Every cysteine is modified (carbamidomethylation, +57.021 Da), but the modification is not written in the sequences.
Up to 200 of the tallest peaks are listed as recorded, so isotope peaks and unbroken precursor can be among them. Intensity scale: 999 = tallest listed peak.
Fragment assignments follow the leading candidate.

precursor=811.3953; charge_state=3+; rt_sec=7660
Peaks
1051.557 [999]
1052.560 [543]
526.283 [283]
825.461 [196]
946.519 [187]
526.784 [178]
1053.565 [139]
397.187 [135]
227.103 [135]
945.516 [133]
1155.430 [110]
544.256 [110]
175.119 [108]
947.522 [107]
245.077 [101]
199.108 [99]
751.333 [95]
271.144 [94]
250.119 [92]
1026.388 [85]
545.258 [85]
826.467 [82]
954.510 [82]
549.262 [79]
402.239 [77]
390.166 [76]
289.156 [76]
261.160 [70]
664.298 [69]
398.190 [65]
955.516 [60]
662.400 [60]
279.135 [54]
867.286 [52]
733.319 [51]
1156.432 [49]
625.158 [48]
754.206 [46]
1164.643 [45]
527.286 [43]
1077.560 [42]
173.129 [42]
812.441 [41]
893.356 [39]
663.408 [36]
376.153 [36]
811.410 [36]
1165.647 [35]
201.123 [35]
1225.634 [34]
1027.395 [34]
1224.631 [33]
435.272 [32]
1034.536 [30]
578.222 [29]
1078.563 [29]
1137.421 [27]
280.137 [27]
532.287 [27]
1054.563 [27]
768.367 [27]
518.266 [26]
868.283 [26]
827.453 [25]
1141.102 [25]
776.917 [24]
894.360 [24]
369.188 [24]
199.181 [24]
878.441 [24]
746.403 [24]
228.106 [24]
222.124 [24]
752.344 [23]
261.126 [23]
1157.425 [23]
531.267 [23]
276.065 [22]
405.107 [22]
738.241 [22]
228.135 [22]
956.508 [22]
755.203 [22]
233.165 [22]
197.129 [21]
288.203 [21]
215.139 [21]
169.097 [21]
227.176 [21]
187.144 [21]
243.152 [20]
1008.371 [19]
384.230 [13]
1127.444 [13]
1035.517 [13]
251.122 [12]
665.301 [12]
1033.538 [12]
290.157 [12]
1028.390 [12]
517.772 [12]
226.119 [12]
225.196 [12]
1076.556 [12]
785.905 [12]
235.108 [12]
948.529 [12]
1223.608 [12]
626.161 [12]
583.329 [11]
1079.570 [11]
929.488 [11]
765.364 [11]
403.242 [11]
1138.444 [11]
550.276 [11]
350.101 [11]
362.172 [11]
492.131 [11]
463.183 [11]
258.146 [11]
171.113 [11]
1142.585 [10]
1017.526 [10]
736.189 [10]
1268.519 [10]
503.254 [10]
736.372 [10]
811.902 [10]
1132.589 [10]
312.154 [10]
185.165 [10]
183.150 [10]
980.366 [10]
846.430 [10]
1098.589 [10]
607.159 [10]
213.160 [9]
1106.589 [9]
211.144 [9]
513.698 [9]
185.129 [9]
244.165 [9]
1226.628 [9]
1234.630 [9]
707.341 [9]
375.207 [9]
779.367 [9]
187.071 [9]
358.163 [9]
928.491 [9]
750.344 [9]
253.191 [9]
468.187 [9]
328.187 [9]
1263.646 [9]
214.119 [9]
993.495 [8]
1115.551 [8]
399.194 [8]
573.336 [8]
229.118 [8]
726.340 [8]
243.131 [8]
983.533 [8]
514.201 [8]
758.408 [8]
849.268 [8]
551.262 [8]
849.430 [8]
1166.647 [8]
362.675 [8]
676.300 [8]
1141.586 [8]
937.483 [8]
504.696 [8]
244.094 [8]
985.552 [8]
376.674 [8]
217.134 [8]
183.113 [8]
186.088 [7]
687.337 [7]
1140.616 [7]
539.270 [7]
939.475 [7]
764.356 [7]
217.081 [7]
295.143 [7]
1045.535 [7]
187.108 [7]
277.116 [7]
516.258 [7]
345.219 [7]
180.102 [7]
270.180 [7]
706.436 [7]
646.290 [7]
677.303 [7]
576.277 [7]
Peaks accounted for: 175.12: y1; 288.20: y2; 435.27: y3; 662.40: y5; 825.46: y6; 954.51: y7; 1051.56: y8; 526.28: y8^2+; 1164.64: y9; 289.16: b2; 402.24: b3; 664.30: b5; 751.33: b6; 1026.39: b8; 1155.43: b9; 1268.52: b10; 532.29: y4-NH3; 937.48: y7-NH3; 1033.54: y8-H2O; 1034.54: y8-NH3; 517.77: y8-NH3^2+; 271.14: b2-H2O; 384.23: b3-H2O; 531.27: b4-H2O; 646.29: b5-H2O; 687.34: b6-CH4SO; 733.32: b6-H2O; 893.36: b7-H2O; 1008.37: b8-H2O; 1137.42: b9-H2O; 261.16: a2; 1127.44: a9; 183.15: IP-CO internal; 199.11: PE-CO internal; 199.18: LI-CO internal; 211.14: IP internal; 217.08: DE-CO internal; 227.10: PE internal; 227.18: LI internal; 228.14: LN internal; 245.08: DE internal; 261.13: IM(ox) internal; 276.07: CD internal; 350.10: M(ox)DS internal; 358.16: DEL internal; 376.15: IM(ox)D internal; 390.17: PEY internal; 405.11: CDE internal; 463.18: IM(ox)DS internal; 503.25: IPEY internal; 228.11: PE internal isotope; 290.16: b2 isotope; 403.24: b3 isotope; 526.78: y8^2+ isotope; 527.29: y8^2+ 2nd isotope; 663.41: y5 isotope; 665.30: b5 isotope; 826.47: y6 isotope; 894.36: b7-H2O isotope; 955.52: y7 isotope; 1027.40: b8 isotope; 1028.39: b8 2nd isotope; 1052.56: y8 isotope; 1053.57: y8 2nd isotope; 1054.56: y8 3rd isotope; 1156.43: b9 isotope; 1165.65: y9 isotope; 1166.65: y9 2nd isotope
Call: (ac)-VFIM(ox)DSCDELIPEYLNFIR
How sure: 80%

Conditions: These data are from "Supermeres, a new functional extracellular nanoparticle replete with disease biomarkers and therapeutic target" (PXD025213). The sample comes from Homo sapiens. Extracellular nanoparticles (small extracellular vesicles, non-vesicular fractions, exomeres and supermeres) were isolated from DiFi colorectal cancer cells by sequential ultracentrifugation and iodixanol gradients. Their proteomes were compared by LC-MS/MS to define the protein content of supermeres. Protease for the digest: trypsin. Mass spectrometer: Q Exactive Plus. Fragmentation method: HCD.